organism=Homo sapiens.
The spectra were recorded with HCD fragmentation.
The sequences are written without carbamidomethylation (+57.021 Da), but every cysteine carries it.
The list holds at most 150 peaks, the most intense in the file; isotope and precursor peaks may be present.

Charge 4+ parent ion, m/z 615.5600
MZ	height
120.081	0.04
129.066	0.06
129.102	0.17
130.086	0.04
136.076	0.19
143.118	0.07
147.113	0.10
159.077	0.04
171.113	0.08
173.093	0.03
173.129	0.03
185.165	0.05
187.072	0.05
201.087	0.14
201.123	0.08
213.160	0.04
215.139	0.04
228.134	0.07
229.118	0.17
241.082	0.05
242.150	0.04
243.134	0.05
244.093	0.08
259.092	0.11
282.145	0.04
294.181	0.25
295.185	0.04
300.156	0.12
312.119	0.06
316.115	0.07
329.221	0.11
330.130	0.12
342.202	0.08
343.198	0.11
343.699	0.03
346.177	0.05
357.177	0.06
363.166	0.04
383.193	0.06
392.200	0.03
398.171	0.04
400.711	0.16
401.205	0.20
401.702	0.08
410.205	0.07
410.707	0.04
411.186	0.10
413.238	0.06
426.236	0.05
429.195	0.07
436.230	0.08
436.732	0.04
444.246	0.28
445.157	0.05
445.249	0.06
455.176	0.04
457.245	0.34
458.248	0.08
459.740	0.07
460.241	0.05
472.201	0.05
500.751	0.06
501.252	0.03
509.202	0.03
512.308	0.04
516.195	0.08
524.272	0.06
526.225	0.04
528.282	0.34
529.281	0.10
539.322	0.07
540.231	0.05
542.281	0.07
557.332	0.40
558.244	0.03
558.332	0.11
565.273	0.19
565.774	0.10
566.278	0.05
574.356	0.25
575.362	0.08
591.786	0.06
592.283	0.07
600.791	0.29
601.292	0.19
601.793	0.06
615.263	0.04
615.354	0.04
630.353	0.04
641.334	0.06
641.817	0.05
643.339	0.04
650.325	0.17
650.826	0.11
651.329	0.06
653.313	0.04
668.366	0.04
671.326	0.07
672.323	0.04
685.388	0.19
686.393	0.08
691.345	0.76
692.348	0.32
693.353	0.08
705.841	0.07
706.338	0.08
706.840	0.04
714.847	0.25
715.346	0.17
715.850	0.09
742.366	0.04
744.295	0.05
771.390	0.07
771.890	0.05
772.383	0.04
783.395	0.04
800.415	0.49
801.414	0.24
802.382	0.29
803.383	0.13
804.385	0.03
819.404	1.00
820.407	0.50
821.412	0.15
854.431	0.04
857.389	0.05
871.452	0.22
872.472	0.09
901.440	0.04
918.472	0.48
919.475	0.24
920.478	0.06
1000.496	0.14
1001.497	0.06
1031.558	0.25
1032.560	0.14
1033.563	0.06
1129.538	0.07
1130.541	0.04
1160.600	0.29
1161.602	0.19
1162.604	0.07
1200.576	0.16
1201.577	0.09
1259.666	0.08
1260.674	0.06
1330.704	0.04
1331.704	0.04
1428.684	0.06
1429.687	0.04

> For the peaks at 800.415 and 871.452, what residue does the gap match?
The residue mass of alanine (A) is 71.037, which matches the gap of 71.037.

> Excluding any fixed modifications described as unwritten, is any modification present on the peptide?
Nope.

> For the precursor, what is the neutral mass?
Using (m/z − 1.00728) × 4, the mass is 2458.211 Da.

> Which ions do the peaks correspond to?
120.081 -> imm(F), 129.102 -> y1-H2O, 130.086 -> y1-NH3, 136.076 -> imm(Y), 143.118 -> internal AV-CO, 147.113 -> y1, 159.077 -> internal DA-CO, 171.113 -> internal AV, 173.093 -> internal AE-CO, 173.129 -> internal TV-CO, 185.165 -> internal LV-CO, 187.072 -> internal DA, 201.087 -> internal AE, 201.123 -> internal TV, 213.160 -> internal LV, 215.139 -> internal EL-CO, 228.134 -> internal VQ, 229.118 -> internal DL, 241.082 -> internal EE-H2O, 242.150 -> internal LQ, 243.134 -> internal EL, 244.093 -> internal QD, 259.092 -> internal EE, 282.145 -> internal EAV-H2O, 294.181 -> y2, 295.185 -> y2 isotope, 300.156 -> internal EAV, 312.119 -> internal AEE-H2O, 316.115 -> internal DAE, 329.221 -> b3, 330.130 -> internal AEE, 342.202 -> internal VEL, 343.198 -> b6(2+), 343.699 -> b6(2+) isotope, 346.177 -> y5(2+), 357.177 -> internal DLQ, 363.166 -> internal QYA, 392.200 -> b7-NH3(2+), 398.171 -> internal YAY, 400.711 -> b7(2+), 410.205 -> y6(2+), 410.707 -> y6(2+) isotope, 413.238 -> internal AVEL, 426.236 -> b4-H2O, 429.195 -> internal EEAV, 436.230 -> b8(2+), 436.732 -> b8(2+) isotope, 444.246 -> b4, 445.157 -> internal DAEE, 445.249 -> b4 isotope, 457.245 -> y3, 458.248 -> y3 isotope, 459.740 -> y7(2+), 460.241 -> y7(2+) isotope, 472.201 -> internal DLQD, 500.751 -> b9(2+), 501.252 -> b9(2+) isotope, 528.282 -> y4, 529.281 -> y4 isotope, 539.322 -> b5-H2O, 557.332 -> b5, 558.332 -> b5 isotope, 565.273 -> b10(2+), 565.774 -> b10(2+) isotope, 566.278 -> b10(2+) 2nd isotope, 591.786 -> b11-H2O(2+), 592.283 -> b11-NH3(2+), 600.791 -> b11(2+), 601.292 -> b11(2+) isotope, 601.793 -> b11(2+) 2nd isotope, 641.817 -> b12-NH3(2+), 650.325 -> b12(2+), 650.826 -> b12(2+) isotope, 651.329 -> b12(2+) 2nd isotope, 668.366 -> b6-NH3, 685.388 -> b6, 686.393 -> b6 isotope, 691.345 -> y5, 692.348 -> y5 isotope, 693.353 -> y5 2nd isotope, 705.841 -> b13-H2O(2+), 706.338 -> b13-NH3(2+), 706.840 -> b13-NH3(2+) isotope, 714.847 -> b13(2+), 715.346 -> b13(2+) isotope, 715.850 -> b13(2+) 2nd isotope, 771.390 -> b14(2+), 771.890 -> b14(2+) isotope, 783.395 -> b7-NH3, 800.415 -> b7, 801.414 -> b7 isotope, 802.382 -> y6-NH3, 803.383 -> y6-NH3 isotope, 804.385 -> y6-NH3 2nd isotope, 819.404 -> y6, 820.407 -> y6 isotope, 821.412 -> y6 2nd isotope, 854.431 -> b8-NH3, 871.452 -> b8, 901.440 -> y7-NH3, 918.472 -> y7, 919.475 -> y7 isotope, 920.478 -> y7 2nd isotope, 1000.496 -> b9, 1001.497 -> b9 isotope, 1031.558 -> y8, 1032.560 -> y8 isotope, 1033.563 -> y8 2nd isotope, 1129.538 -> b10, 1130.541 -> b10 isotope, 1160.600 -> y9, 1161.602 -> y9 isotope, 1162.604 -> y9 2nd isotope, 1200.576 -> b11, 1201.577 -> b11 isotope, 1259.666 -> y10, 1260.674 -> y10 isotope, 1330.704 -> y11, 1331.704 -> y11 isotope, 1428.684 -> b13, 1429.687 -> b13 isotope

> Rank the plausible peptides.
{"KTVDLQDAEEAVELVQYAYFK": "very likely, 90%"}

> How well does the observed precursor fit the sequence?
The m/z should be 615.5640 in theory, so the error is -6.4 ppm.

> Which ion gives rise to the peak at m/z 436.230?
mz=436.230; ion=b8(2+); description=the first 8 residues (KTVDLQDA), charge 2+